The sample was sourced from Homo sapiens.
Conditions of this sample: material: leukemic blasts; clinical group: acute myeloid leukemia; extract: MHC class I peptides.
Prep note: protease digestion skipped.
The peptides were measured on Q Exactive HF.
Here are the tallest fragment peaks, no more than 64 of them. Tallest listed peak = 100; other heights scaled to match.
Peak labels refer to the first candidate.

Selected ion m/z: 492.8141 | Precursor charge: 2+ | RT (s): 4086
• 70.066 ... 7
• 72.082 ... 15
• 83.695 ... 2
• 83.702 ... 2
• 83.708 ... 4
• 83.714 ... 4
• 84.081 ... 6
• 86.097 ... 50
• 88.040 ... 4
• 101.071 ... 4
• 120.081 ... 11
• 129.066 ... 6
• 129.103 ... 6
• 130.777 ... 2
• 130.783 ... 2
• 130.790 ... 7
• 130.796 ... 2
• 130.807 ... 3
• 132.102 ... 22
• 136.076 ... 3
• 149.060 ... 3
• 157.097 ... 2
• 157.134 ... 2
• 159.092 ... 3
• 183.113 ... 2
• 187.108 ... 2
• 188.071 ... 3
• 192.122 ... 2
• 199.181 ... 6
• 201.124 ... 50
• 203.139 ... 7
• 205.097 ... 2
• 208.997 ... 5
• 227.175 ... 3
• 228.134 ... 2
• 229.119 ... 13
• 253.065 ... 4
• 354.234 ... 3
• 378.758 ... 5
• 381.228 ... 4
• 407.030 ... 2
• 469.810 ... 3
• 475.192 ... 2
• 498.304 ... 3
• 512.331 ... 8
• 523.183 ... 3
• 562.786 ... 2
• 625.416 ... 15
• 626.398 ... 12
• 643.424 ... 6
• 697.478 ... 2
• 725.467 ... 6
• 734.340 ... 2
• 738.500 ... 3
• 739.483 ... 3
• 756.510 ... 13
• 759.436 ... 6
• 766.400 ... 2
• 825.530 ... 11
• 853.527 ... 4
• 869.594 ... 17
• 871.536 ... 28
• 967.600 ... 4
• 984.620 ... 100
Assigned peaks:
mz,ion
72.082,Imm-V
84.081,Imm-K-NH3
86.097,Imm-L/I
88.040,a1
101.071,internal GA-CO
129.066,internal GA
129.103,internal VG-CO
132.102,y1
157.097,internal VG
199.181,internal LL-CO
201.124,a2
203.139,y2
227.175,internal LL
228.134,internal VGA
229.119,b2
354.234,b6-H2O++
378.758,y7++
498.304,b4
626.398,b5
643.424,y6
725.467,b6
739.483,y7-NH3
756.510,y7
825.530,a8
853.527,b8
869.594,y8
984.620,p
Leading candidate: DLLRKVGAL
ID confidence: almost certain, 98%
Modified residues: none
Theoretical neutral mass: 983.6128 Da
Precursor error: +0.9 ppm
Explained intensity: 70%
Bond coverage: 8 of 8
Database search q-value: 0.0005
Residues the ladder does not order: none